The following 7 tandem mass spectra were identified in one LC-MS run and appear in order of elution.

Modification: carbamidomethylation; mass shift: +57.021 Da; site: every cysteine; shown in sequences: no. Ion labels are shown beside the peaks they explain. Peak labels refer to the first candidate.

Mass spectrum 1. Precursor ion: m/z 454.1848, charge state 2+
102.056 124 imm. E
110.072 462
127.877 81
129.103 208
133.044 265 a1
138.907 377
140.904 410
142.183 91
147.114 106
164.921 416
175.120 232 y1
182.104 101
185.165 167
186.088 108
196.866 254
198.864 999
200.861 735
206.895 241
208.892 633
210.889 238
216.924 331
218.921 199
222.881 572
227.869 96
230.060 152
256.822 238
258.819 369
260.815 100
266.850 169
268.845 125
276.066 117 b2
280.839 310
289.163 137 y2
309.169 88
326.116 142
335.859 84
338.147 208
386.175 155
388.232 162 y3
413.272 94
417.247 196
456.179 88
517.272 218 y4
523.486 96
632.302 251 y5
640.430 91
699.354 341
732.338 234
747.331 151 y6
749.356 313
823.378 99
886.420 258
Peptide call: CDDEVNR (90%)
Precursor mass error: +5.4 ppm | Cleavages seen: 6 of 6 | Species: Candida albicans | Precursor neutral mass: 906.355 Da

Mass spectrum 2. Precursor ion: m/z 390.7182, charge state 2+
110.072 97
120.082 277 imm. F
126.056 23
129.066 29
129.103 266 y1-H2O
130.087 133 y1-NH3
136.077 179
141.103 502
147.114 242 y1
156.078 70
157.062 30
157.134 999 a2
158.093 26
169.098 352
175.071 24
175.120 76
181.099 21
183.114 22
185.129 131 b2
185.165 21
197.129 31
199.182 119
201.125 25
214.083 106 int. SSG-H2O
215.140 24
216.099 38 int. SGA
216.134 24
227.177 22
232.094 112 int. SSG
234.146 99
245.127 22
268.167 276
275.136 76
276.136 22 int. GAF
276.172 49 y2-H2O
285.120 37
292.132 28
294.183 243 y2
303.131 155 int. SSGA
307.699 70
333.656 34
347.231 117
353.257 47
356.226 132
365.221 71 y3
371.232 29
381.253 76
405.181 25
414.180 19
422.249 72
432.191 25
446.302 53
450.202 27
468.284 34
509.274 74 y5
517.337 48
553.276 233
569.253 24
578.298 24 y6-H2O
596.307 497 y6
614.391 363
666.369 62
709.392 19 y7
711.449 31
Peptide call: AISSGAFK (99%)
Precursor mass error: +5.2 ppm | Cleavages seen: 6 of 7 | Species: Candida albicans | Precursor neutral mass: 779.422 Da

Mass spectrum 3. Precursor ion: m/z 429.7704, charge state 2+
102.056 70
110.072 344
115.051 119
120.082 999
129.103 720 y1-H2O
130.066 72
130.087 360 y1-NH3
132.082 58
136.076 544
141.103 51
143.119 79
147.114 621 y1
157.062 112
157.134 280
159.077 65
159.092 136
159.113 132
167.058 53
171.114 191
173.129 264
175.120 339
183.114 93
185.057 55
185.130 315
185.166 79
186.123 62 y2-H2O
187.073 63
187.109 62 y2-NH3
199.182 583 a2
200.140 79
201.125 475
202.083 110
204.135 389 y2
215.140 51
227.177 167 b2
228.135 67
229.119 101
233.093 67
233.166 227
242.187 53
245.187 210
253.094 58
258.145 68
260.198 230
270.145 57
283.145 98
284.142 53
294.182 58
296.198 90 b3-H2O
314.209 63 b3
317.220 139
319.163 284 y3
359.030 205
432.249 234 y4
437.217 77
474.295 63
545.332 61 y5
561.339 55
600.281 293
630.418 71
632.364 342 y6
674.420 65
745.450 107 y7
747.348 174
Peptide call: ILSILDGK (99%)
Precursor mass error: +4.7 ppm | Cleavages seen: 7 of 7 | Species: Candida albicans | Precursor neutral mass: 857.526 Da

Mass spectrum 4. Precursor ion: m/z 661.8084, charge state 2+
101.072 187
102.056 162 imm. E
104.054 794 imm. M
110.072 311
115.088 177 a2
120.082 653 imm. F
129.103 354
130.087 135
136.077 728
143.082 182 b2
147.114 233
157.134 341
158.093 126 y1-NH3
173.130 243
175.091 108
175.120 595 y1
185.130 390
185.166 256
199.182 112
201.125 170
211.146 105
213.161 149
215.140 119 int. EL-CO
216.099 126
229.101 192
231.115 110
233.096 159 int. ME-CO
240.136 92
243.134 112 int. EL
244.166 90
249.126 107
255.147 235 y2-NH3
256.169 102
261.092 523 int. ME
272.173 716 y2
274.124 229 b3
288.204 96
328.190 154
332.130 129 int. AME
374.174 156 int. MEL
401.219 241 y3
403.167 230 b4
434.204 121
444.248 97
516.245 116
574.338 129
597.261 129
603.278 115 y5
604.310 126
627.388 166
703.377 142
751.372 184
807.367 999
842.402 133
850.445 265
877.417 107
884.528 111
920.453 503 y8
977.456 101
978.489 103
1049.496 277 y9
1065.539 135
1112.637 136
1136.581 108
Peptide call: AAMELFGSDEPR (99%)
Precursor mass error: +3.8 ppm | Cleavages seen: 7 of 11 | Species: Candida albicans | Precursor neutral mass: 1321.602 Da
Another precursor seems to contribute: ALASQFETLANR (2+), giving 185.13 b2, 256.17 b3, 574.34 y5, 703.38 y6, 850.45 y7, 1065.54 y9, 1136.58 y10

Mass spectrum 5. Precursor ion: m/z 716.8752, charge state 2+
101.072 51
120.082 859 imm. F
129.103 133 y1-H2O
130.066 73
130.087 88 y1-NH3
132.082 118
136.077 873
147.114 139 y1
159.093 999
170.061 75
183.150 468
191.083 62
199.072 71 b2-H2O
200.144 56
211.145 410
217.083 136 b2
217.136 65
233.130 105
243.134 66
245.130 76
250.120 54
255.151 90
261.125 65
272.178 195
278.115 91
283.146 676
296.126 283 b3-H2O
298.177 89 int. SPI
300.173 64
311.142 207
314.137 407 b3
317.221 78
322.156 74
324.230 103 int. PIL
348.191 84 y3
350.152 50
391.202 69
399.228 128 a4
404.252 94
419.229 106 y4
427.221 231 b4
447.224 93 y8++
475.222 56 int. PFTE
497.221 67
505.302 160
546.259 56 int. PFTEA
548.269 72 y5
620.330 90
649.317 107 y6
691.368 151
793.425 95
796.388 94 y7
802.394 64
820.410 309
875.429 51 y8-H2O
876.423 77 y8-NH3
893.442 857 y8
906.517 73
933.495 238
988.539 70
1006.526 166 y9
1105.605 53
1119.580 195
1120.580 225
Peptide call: [+42.0106]-SSPILPFTEANSK (99%)
Precursor mass error: +7.9 ppm | Cleavages seen: 10 of 12 | Species: Candida albicans | Precursor neutral mass: 1431.736 Da
Another precursor seems to contribute: FYWLEADTSGIK (2+), giving 311.14 b2, 317.22 y3, 404.25 y4, 497.22 b3, 505.30 y5, 620.33 y6, 691.37 y7, 820.41 y8, 933.50 y9, 1119.58 y10

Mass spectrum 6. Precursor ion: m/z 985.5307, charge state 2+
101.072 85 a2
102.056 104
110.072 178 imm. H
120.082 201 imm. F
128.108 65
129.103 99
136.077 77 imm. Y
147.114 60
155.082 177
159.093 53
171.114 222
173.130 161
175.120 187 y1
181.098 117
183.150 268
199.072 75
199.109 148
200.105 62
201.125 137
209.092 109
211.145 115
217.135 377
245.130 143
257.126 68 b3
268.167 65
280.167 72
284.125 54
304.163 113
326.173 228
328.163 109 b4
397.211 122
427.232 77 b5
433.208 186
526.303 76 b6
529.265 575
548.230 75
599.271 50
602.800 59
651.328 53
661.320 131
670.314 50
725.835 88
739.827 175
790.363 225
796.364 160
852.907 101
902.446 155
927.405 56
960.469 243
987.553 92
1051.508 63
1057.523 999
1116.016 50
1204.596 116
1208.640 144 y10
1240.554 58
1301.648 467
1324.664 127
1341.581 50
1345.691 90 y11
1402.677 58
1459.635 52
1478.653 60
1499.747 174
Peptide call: GAQAVVVHPDYLFAVLDR (90%)
Precursor mass error: +2.4 ppm | Cleavages seen: 7 of 17 | Precursor neutral mass: 1969.047 Da

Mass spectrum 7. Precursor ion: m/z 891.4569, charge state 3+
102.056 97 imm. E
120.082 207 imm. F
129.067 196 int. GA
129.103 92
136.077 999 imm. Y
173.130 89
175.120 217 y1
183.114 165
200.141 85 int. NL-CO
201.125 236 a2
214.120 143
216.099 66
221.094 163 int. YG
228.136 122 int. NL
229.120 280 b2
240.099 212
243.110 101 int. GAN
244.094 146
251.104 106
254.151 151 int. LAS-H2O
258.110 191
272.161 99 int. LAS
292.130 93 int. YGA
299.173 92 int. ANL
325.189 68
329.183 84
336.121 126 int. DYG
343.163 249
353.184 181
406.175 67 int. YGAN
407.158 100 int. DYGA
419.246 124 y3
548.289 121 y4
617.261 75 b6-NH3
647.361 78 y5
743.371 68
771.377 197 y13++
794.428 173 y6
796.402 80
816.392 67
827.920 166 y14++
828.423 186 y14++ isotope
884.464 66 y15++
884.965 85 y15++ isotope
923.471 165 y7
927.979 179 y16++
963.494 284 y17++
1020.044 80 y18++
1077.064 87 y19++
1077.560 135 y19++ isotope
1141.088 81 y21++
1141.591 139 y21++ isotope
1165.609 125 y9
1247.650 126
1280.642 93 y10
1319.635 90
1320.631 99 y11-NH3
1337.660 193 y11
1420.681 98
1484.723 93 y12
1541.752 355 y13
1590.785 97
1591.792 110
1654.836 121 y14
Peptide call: LDYGANLASLLGFGDNKEFVELMR (99%)
Precursor mass error: +6.5 ppm | Cleavages seen: 19 of 23 | Species: Candida albicans | Precursor neutral mass: 2671.349 Da

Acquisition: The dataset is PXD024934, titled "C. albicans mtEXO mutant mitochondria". The sample is from Candida albicans. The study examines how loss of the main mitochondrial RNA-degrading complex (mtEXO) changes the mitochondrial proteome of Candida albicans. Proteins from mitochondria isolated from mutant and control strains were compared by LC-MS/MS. Sample details: material: isolated mitochondria; extract: FASP trypsin digest. The enzyme used for digestion was trypsin. The instrument was LTQ Orbitrap Elite, and the fragmentation method was HCD.